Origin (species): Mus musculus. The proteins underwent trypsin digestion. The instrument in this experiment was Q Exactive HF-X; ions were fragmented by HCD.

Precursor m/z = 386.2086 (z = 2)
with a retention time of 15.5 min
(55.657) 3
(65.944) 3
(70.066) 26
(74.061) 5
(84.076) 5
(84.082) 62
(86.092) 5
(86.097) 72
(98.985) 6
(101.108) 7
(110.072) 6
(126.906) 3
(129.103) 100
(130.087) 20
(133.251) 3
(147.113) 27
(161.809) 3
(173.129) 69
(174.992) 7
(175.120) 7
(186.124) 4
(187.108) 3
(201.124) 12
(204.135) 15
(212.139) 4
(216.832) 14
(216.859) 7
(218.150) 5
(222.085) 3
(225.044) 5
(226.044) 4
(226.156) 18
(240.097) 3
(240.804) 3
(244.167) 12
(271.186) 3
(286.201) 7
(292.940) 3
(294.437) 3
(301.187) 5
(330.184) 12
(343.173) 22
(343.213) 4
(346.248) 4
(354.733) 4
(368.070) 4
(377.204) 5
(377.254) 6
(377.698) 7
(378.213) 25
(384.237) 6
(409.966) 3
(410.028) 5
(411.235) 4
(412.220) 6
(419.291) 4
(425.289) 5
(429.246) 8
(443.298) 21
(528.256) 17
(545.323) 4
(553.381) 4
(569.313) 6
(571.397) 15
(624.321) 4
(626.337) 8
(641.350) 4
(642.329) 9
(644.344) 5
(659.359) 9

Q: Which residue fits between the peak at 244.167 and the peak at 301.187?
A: Gap 57.020: glycine (G), residue mass 57.021.

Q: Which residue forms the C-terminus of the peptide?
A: K, lysine.

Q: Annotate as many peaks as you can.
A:
| m/z | ion |
|---|---|
| 147.113 | y1+ |
| 244.167 | y2+ |
| 301.187 | y3+ |
| 429.246 | y4+ |
| 343.173 | b3+ |
| 528.256 | b5+ |
| 129.103 | y1-H2O+ |
| 130.087 | y1-NH3+ |
| 226.156 | y2-H2O+ |
| 411.235 | y4-H2O+ |
| 412.220 | y4-NH3+ |
| 377.204 | p-H2O++ |
| 377.698 | p-NH3++ |
| 70.066 | immonium P |
| 84.082 | immonium K-NH3 |
| 101.108 | immonium K |

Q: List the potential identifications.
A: RADQGPK
Certainty: 0.95

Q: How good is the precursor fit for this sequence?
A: Using the theoretical m/z of 386.2090, one obtains an error of -1.1 ppm.

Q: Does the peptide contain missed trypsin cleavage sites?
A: The chain stayed uncut after R1, which makes 1.